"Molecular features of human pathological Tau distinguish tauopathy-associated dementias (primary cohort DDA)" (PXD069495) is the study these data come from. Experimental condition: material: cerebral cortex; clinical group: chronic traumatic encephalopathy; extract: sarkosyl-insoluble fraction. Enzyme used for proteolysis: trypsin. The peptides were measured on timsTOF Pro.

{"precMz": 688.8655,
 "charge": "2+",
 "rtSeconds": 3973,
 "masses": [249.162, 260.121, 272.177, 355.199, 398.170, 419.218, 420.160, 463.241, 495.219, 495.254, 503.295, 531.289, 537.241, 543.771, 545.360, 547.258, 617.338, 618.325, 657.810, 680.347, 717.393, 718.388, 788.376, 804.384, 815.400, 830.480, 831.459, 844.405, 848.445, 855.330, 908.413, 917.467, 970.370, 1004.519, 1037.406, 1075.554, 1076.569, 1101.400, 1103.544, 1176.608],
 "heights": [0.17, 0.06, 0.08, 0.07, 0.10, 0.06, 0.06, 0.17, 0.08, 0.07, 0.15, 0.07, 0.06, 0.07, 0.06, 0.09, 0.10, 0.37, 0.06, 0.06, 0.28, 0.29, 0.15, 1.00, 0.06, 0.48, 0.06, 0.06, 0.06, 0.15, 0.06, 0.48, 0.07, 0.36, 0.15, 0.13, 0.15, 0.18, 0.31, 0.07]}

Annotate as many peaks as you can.
503.30 y4+, 618.33 y5+, 717.39 y6+, 830.48 y7+, 1004.52 y8+, 1075.55 y9+, 1176.61 y10+, 547.26 b5+, 355.20 b4-H2O+, 680.35 precursor-NH3++

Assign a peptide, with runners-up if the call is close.
SLTAC[+71.0371]LVDQSLR (very high, 99%)

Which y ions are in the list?
y4, y5, y6, y7, y8, y9 and y10.

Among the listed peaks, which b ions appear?
b5.

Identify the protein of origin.
Thy-1 membrane glycoprotein (THY1, P04216), residues 24 to 35.

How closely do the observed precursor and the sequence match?
The calculated m/z comes out at 688.8638, for an error of +2.5 ppm.